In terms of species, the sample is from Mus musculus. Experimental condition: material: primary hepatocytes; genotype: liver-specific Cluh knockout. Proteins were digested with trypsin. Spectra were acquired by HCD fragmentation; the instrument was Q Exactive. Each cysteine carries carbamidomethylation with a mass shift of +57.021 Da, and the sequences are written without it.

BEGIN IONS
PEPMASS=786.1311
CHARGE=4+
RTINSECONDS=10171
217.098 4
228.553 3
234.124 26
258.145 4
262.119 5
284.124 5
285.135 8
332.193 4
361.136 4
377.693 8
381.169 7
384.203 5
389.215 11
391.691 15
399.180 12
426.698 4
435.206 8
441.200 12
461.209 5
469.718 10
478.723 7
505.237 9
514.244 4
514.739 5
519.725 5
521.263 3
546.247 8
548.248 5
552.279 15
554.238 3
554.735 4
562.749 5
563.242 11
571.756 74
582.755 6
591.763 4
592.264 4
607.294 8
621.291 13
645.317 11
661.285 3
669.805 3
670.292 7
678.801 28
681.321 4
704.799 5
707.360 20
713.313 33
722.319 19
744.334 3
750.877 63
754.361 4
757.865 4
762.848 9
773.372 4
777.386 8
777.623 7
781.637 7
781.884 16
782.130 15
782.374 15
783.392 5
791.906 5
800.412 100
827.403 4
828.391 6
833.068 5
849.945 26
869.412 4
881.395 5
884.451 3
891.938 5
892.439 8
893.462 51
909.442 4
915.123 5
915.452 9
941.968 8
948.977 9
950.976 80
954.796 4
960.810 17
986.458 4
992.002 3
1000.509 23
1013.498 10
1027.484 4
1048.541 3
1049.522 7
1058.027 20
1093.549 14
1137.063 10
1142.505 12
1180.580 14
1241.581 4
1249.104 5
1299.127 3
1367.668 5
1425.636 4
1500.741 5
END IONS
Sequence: NFHFVHSSADVDSVVSGTLRSAFEYGGQK
Match confidence: confident
PTMs: none
Monoisotopic mass: 3140.4952 Da
Mass error: +0.0 ppm
Explained intensity: 84%
Bonds covered: 21 of 28
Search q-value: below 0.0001
Organism: Mus musculus
Order taken from the database: N1-F2, G17-R20, S21-A22, G27-K29
Interpreted peaks: 234.124 [a2] | 258.145 [y2-NH3] | 262.119 [b2] | 285.135 [FH internal] | 332.193 [y3] | 361.136 [SSAD internal] | 381.169 [b3-H2O] | 384.203 [HFV internal] | 389.215 [y4] | 391.691 [b6(2+)] | 399.180 [b3] | 426.698 [b7-NH3(2+)] | 435.206 [b7(2+)] | 469.718 [b8-H2O(2+)] | 478.723 [b8(2+)] | 505.237 [b9-H2O(2+)] | 514.244 [b9(2+)] | 521.263 [HFVH internal] | 546.247 [b4] | 552.279 [y5] | 562.749 [b10-H2O(2+)] | 563.242 [b10-NH3(2+)] | 571.756 [b10(2+)] | 621.291 [b11(2+)] | 645.317 [b5] | 669.805 [b12-H2O(2+)] | 670.292 [b12-NH3(2+)] | 678.801 [b12(2+)] | 681.321 [y6] | 707.360 [y13(2+)] | 713.313 [b13-H2O(2+)] | 722.319 [b13(2+)] | 750.877 [y14(2+)] | 762.848 [b14-H2O(2+)] | 781.637 [parent-H2O(4+)] | 781.884 [parent-NH3(4+)] | 782.130 [parent-NH3(4+) isotope] | 782.374 [b6] | 791.906 [y15-NH3(2+)] | 800.412 [y15(2+)] | 828.391 [y7] | 833.068 [y24(3+)] | 849.945 [y16(2+)] | 869.412 [b7] | 884.451 [y17-H2O(2+)] | 893.462 [y17(2+)] | 915.123 [y26(3+)] | 915.452 [y26(3+) isotope] | 941.968 [y18-H2O(2+)] | 950.976 [y18(2+)] | 960.810 [y27(3+)] | 986.458 [y9] | 992.002 [y19-NH3(2+)] | 1000.509 [y19(2+)] | 1027.484 [b9] | 1049.522 [y20-NH3(2+)] | 1058.027 [y20(2+)] | 1093.549 [y21(2+)] | 1137.063 [y22(2+)] | 1142.505 [b10] | 1180.580 [y23(2+)] | 1241.581 [b11] | 1249.104 [y24(2+)] | 1425.636 [b13-H2O] | 1500.741 [y14]